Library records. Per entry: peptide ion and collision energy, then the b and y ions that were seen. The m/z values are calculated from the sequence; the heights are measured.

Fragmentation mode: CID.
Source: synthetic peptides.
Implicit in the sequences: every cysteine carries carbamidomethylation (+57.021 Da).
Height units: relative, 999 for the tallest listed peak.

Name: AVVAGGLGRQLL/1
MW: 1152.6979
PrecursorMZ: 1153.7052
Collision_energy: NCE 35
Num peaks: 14
398.240 23 b5
455.261 45 b6
529.346 45 y4
568.345 136 b7
586.367 68 y5
625.367 23 b8
699.451 45 y6
756.473 114 y7
781.468 999 b9
813.494 204 y8
884.531 114 y9
909.526 409 b10
983.600 91 y10
1022.611 613 b11

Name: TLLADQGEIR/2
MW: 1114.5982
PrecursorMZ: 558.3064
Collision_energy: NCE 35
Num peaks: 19
175.119 40 y1
215.139 350 b2
288.203 110 y2
301.666 10 y5^2
328.223 230 b3
399.260 130 b4
417.246 50 y3
451.241 669 y8^2
474.267 200 y4
507.783 50 y9^2
514.287 130 b5
602.326 190 y5
642.346 80 b6
699.367 20 b7
717.353 500 y6
788.390 789 y7
828.410 90 b8
901.474 999 y8
941.494 70 b9

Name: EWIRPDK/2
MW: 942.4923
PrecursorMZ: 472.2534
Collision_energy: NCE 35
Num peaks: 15
147.113 170 y1
258.150 10 y4^2
262.140 20 y2
314.692 60 y5^2
316.129 200 b2
359.193 430 y3
399.201 30 b6^2
407.732 539 y6^2
429.213 40 b3
515.294 599 y4
585.314 210 b4
628.378 999 y5
682.367 20 b5
797.394 609 b6
814.457 30 y6

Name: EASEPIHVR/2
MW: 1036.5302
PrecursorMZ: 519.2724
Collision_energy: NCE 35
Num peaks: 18
175.119 70 y1
201.087 40 b2
274.187 120 y2
288.119 20 b3
311.195 290 y5^2
375.716 20 y6^2
382.682 60 b7^2
411.246 310 y3
417.162 60 b4
419.233 300 y7^2
454.751 150 y8^2
524.330 30 y4
621.383 999 y5
627.298 20 b6
750.426 90 y6
764.357 70 b7
837.458 170 y7
863.426 40 b8

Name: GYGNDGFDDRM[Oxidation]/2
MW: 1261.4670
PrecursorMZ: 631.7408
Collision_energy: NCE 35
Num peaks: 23
221.092 110 b2
278.114 60 b3
322.154 150 y2
350.142 50 y5^2
392.156 70 b4
436.166 20 y7^2
437.181 370 y3
493.188 100 y8^2
507.183 330 b5
521.698 649 y9^2
549.218 60 b10^2
552.208 809 y4
564.205 20 b6
603.230 110 y10^2
699.277 260 y5
711.273 50 b7
756.298 999 y6
826.300 90 b8
871.325 350 y7
941.327 50 b9
985.368 100 y8
1042.389 290 y9
1097.428 120 b10

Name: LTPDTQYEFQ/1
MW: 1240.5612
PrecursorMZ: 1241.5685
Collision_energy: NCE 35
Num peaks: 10
586.251 20 y4
656.325 30 b6
714.309 20 y5
815.357 40 y6
819.388 70 b7
930.384 270 y7
948.431 180 b8
1027.437 999 y8
1095.499 390 b9
1128.484 10 y9

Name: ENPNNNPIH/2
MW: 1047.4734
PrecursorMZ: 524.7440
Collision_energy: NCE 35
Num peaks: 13
156.077 20 y1
244.093 90 b2
297.653 10 y5^2
366.214 320 y3
403.201 999 y7^2
455.188 20 b4
460.223 30 y8^2
480.257 240 y4
594.299 50 y5
683.274 50 b6
708.342 20 y6
805.395 380 y7
893.411 30 b8